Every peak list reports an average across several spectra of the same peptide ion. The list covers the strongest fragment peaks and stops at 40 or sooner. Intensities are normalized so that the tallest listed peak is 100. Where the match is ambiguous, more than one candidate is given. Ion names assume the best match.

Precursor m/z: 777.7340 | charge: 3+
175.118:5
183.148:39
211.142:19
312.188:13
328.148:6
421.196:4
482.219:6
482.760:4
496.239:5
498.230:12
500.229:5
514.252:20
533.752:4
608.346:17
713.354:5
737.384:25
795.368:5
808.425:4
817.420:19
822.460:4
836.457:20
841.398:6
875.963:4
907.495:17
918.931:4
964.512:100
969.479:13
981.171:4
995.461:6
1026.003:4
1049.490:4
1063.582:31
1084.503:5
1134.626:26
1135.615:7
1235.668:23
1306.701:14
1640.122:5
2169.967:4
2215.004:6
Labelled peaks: 175.118 [y1+] | 328.148 [int PET] | 482.760 [y10++] | 498.230 [b9++] | 737.384 [y7+] | 836.457 [y8+] | 907.495 [y9+] | 964.512 [y10+] | 995.461 [b9+] | 1063.582 [y11+] | 1134.626 [y12+] | 1135.615 [y12+ iso1] | 1235.668 [y13+]
Hits:
1. ADMPRPPETTTAVGAVVTAPHGR (confidence 90%)
Modified residues: none
Backbone bonds with an ion: 9 of 22
Source protein: SH2B adapter protein 2 (Sh2b2, Q9JID9)
Protein positions: 332-354
Order taken from the database: A1-T9, V17-G22

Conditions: Organism of origin: Mus musculus. Spectra were acquired by HCD fragmentation.